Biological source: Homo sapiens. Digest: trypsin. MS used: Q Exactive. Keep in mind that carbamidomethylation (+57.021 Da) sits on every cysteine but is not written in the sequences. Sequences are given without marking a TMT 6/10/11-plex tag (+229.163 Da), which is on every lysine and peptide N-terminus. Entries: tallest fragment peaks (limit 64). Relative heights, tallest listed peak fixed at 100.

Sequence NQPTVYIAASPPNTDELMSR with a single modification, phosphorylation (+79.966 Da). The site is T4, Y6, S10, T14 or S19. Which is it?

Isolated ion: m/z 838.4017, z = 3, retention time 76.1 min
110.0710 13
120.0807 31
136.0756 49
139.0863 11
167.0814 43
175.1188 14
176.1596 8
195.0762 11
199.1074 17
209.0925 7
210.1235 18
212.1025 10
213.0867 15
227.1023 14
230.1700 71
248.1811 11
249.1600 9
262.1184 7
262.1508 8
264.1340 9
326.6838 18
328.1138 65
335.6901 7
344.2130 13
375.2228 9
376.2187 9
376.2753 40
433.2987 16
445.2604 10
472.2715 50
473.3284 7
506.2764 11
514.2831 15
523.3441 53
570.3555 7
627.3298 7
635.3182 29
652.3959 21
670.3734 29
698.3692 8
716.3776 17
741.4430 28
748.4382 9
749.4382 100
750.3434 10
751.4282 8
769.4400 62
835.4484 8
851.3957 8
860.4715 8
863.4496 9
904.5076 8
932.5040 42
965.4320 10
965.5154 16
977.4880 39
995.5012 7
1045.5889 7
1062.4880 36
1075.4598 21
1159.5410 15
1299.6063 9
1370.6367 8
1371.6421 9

The assignment to S10 agrees with b6 at 932.5040 and b7 at 1045.5889, while the assignment to Y6 does not. Ion(s) y8 at 965.4320, y9 at 1062.4880 and y10 at 1159.5410: match for S10, no match for T14. Checked against b4 at 670.3734, b5 at 769.4400 and b6 at 932.5040: S10 fits, no fit for T4. The modification is on S10: NQPTVYIAAS[+79.9663]PPNTDELMSR.

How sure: 0.99
Fragment ions: imm Y at 136.0756, y1 at 175.1188, whole tag at 230.1700, y2 at 262.1508, b1 at 344.2130, b2 at 472.2715, y4 at 506.2764, y5 at 635.3182, b4 at 670.3734, a5 at 741.4430, y6 at 750.3434, b5-H2O at 751.4282, b5 at 769.4400, y7 at 851.3957, a6 at 904.5076, b6 at 932.5040, y8 at 965.4320, b7 at 1045.5889, y9 at 1062.4880, y10 at 1159.5410, y12-H3PO4 at 1299.6063, y13-H3PO4 at 1370.6367, y13-H3PO4 isotope at 1371.6421